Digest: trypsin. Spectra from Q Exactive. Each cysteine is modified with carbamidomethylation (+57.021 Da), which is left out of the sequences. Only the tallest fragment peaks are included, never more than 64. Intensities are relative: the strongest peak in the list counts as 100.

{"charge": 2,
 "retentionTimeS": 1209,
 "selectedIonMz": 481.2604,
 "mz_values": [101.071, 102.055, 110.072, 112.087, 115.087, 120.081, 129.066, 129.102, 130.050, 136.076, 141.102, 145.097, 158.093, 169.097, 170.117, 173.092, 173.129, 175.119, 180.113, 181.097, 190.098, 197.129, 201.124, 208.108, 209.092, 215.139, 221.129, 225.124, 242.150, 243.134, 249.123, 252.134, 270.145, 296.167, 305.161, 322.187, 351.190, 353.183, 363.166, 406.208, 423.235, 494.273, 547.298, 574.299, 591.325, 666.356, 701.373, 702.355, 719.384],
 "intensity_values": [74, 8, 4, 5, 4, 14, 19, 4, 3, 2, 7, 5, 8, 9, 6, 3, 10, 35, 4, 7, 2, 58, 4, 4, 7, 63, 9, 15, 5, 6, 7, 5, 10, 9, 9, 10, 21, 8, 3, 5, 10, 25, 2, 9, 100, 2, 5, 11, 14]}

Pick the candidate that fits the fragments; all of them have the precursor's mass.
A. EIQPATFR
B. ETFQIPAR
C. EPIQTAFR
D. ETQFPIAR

Final answer: A, EIQPATFR. For the b and y ions, the match counts are 8 for A, 1 for B, 3 for C and 1 for D.

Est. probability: 99%
Assigned peaks: 175.119 = y1; 322.187 = y2; 423.235 = y3; 494.273 = y4; 591.325 = y5; 296.167 = y5^2+; 719.384 = y6; 243.134 = b2; 158.093 = y1-NH3; 305.161 = y2-NH3; 406.208 = y3-NH3; 574.299 = y5-NH3; 701.373 = y6-H2O; 702.355 = y6-NH3; 351.190 = y6-H2O^2+; 225.124 = b2-H2O; 353.183 = b3-H2O; 102.055 = a1; 215.139 = a2; 141.102 = PA-CO internal; 145.097 = AT-CO internal; 169.097 = PA internal; 173.092 = AT internal; 221.129 = TF-CO internal; 242.150 = IQ internal; 249.123 = TF internal; 252.134 = PAT-H2O internal; 270.145 = PAT internal; 101.071 = imm Q; 112.087 = imm R-NH3; 120.081 = imm F